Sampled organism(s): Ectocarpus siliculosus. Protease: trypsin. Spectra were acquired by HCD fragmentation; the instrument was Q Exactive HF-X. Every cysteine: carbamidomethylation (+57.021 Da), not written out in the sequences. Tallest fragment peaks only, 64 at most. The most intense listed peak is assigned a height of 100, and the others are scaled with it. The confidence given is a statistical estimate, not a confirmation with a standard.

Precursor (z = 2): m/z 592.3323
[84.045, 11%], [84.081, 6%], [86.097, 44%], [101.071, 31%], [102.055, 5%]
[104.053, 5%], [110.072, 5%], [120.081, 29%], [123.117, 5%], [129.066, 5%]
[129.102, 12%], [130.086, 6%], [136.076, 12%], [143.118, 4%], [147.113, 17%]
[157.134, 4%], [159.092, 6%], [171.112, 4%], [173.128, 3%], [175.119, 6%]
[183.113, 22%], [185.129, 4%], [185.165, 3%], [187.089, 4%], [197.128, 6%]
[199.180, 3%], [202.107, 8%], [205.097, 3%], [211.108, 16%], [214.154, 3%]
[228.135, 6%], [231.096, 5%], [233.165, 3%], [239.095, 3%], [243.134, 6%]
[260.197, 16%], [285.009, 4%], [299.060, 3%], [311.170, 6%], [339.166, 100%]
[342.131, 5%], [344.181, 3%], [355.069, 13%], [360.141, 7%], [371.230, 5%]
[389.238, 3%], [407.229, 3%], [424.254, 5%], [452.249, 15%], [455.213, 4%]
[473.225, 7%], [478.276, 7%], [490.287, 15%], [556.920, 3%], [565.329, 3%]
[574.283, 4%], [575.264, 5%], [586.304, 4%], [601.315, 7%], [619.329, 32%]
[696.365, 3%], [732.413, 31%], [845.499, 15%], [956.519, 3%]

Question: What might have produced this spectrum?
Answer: (-17.03)-QVQLLETEIK
Confidence in the match: 0.99

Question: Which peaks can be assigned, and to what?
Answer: 84.045 a1+, 84.081 immonium K-NH3, 86.097 immonium L/I, 101.071 immonium Q, 102.055 immonium E, 129.102 y1-H2O+, 130.086 y1-NH3+, 147.113 y1+, 183.113 a2+, 211.108 b2+, 228.135 VQ internal, 231.096 ET internal, 243.134 LE internal, 260.197 y2+, 311.170 a3+, 339.166 b3+, 342.131 ETE-H2O internal, 344.181 LET internal, 360.141 ETE internal, 371.230 y3-H2O+, 389.238 y3+, 424.254 a4+, 452.249 b4+, 473.225 LETE internal, 478.276 y8-H2O++, 490.287 y4+, 565.329 b5+, 601.315 y5-H2O+, 619.329 y5+, 732.413 y6+, 845.499 y7+

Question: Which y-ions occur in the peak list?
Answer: y1, y2, y3, y4, y5, y6 and y7.

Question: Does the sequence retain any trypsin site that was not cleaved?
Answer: Missed sites: 0.